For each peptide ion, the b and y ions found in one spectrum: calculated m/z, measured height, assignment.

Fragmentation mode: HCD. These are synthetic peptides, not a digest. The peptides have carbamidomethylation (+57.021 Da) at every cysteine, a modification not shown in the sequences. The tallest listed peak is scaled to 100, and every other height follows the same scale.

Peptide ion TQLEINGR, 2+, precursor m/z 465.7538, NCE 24
230.114 66 b2
232.140 2 y2
343.198 8 b3
346.183 8 y3
351.201 1 y6^2
415.230 3 y7^2
459.267 17 y4
472.240 3 b4
588.310 36 y5
701.394 100 y6

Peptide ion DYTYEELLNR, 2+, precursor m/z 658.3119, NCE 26
175.119 9 y1
279.098 68 b2
289.162 31 y2
380.145 49 b3
402.246 36 y3
468.743 8 y7^2
515.330 31 y4
519.267 14 y8^2
543.209 3 b4
600.798 1 y9^2
644.373 58 y5
672.251 4 b5
773.415 100 y6
801.294 4 b6
914.378 4 b7
936.479 86 y7
1027.462 1 b8
1037.526 74 y8

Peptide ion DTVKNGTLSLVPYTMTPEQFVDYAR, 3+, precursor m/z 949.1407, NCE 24
175.119 5 y1
458.740 5 b9^2
515.282 5 b10^2
524.246 5 y4
562.772 25 y9^2
564.817 10 b11^2
613.296 10 y10^2
623.315 5 y5
829.441 10 b8
859.398 80 y14^2
861.443 5 b16^2
898.442 20 y7
916.473 15 b9
1029.557 25 b10
1124.537 100 y9
1128.626 70 b11
1225.585 30 y10
1265.636 5 y22^2
1356.625 15 y11
1457.673 15 y12
1717.789 35 y14